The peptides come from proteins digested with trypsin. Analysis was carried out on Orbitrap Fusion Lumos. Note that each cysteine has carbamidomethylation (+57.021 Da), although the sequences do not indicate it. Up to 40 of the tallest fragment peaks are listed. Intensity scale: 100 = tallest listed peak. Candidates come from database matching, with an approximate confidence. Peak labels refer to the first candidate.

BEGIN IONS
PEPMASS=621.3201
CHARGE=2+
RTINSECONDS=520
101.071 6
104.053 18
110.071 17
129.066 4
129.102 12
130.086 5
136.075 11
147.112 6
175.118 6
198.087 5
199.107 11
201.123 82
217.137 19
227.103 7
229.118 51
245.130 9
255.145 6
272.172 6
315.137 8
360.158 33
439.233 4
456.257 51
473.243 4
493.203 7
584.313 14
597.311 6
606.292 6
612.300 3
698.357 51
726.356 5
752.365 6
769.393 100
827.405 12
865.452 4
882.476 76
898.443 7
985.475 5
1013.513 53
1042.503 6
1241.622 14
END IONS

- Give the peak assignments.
  175.118	y1 +R
272.172	y2 +P
456.257	y4 +PS
584.313	y5 +Q
698.357	y6 +N
769.393	y7 +A
882.476	y8 +L
1013.513	y9 +M
229.118	b2 +DI
360.158	b3 +M
473.243	b4 +L
255.145	y2-NH3
439.233	y4-NH3
752.365	y7-NH3
865.452	y8-NH3
201.123	a2
1241.622	precursor
217.137	internal-IM-CO
245.130	internal-IM
101.071	immonium Q
104.053	immonium M

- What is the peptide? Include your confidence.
  DIMLANQPSPR
ID confidence: 0.99

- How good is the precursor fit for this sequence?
  That is an error of +1.8 ppm, since the calculated m/z is 621.3190.

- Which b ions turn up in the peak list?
  b2, b3 and b4.

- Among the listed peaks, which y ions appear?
  y1, y2, y4, y5, y6, y7, y8 and y9.